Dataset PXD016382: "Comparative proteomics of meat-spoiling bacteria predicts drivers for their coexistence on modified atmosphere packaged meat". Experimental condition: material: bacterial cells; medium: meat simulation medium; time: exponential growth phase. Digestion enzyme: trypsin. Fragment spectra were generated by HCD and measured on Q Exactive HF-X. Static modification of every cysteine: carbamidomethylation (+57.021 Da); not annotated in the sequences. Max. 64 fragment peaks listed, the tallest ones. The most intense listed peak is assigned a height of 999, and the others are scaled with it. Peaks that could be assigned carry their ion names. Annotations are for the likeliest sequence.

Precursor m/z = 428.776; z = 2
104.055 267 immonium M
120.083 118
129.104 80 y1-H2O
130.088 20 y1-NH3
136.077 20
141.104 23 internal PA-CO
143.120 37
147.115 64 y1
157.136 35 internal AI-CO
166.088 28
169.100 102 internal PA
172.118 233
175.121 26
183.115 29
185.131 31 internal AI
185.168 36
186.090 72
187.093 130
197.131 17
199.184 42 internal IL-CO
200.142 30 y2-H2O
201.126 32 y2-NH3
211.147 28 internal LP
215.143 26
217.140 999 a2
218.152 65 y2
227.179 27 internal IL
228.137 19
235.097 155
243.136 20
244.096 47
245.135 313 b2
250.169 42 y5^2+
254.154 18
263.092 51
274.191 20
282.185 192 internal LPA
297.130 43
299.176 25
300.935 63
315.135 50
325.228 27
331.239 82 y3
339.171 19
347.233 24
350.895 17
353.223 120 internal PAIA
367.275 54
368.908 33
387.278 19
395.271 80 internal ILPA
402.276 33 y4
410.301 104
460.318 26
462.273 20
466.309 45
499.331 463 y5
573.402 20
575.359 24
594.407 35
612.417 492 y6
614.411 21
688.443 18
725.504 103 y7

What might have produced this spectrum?
MILPAIAK (prob. 99%)

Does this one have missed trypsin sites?
Missed cleavages: none.

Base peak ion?
The annotation at m/z 217.140 is a2, which stands for the first 2 residues (MI), charge 1+, minus CO.